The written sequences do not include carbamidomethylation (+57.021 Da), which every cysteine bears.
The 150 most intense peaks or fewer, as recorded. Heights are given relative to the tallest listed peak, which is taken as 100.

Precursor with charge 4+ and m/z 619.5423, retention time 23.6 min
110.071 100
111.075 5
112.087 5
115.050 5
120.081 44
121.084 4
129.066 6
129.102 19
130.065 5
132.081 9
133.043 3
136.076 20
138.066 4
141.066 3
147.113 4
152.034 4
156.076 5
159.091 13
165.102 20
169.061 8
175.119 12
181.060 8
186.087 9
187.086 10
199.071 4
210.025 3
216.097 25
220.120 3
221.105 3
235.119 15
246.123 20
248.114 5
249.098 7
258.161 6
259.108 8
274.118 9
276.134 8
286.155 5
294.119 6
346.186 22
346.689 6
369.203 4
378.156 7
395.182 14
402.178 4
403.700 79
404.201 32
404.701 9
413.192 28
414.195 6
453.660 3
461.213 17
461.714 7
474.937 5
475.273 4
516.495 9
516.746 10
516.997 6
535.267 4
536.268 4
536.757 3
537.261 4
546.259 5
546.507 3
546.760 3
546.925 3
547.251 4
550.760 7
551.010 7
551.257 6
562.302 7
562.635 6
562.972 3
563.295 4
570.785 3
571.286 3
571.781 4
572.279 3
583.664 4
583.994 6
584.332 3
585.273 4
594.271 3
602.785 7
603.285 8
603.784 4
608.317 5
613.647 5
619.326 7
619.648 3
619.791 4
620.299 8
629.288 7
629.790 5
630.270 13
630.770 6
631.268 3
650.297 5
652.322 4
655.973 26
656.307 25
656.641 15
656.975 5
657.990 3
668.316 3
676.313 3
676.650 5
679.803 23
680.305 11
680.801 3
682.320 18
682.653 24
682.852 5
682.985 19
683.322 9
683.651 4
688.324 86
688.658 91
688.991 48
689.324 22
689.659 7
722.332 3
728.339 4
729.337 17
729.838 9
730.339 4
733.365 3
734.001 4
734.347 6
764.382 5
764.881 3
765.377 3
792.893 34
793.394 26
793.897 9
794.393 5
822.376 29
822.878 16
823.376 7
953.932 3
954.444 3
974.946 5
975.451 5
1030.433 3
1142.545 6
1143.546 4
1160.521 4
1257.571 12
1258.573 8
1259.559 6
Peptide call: FQHPPTEFIREGDDDRTVCR
Confidence: fairly confident, 90%
Mods: only the fixed ones; Theoretical neutral mass: 2474.1397 Da; Share of listed intensity explained: 50%; Bonds covered: 9 of 19; Source protein: Clusterin (CLU, P10909); Protein positions: 267-286; Organism: Homo sapiens; Neutral mass: 2474.140 Da; Order not shown by the fragments: F1-Q2, P5-E7, F8-D13, T17-C19
Identified fragments:
| m/z | ion |
|---|---|
| 110.071 | immonium H |
| 688.658 | y17^3+ isotope |
| 688.324 | y17^3+ |
| 403.700 | y6^2+ |
| 688.991 | y17^3+ 2nd isotope |
| 120.081 | immonium F |
| 404.201 | y6^2+ isotope |
| 413.192 | b3 |
| 655.973 | y16^3+ |
| 656.307 | y16^3+ isotope |
| 689.324 | y17^3+ 3rd isotope |
| 346.186 | y5^2+ |
| 461.213 | y7^2+ |
| 235.119 | internal HP |
| 656.641 | y16^3+ 2nd isotope |
| 395.182 | b3-H2O |
| 175.119 | y1 |
| 516.746 | y17^4+ isotope |
| 516.495 | y17^4+ |
| 404.701 | y6^2+ 2nd isotope |
| 259.108 | b2-NH3 |
| 276.134 | b2 |
| 551.010 | y18^4+ isotope |
| 461.714 | y7^2+ isotope |
| 550.760 | y18^4+ |
| 414.195 | b3 isotope |
| 346.689 | y5^2+ isotope |
| 516.997 | y17^4+ 2nd isotope |
| 551.257 | y18^4+ 2nd isotope |
| 656.975 | y16^3+ 3rd isotope |
| 111.075 | immonium H isotope |
| 112.087 | immonium R-NH3 |
| 975.451 | y16-NH3^2+ isotope |
| 974.946 | y16-NH3^2+ |
| 535.267 | y4 |
| 121.084 | immonium F isotope |
| 133.043 | immonium C(cam) |
| 546.925 | y13^3+ |

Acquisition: Source species: Homo sapiens. The method of fragmentation was HCD.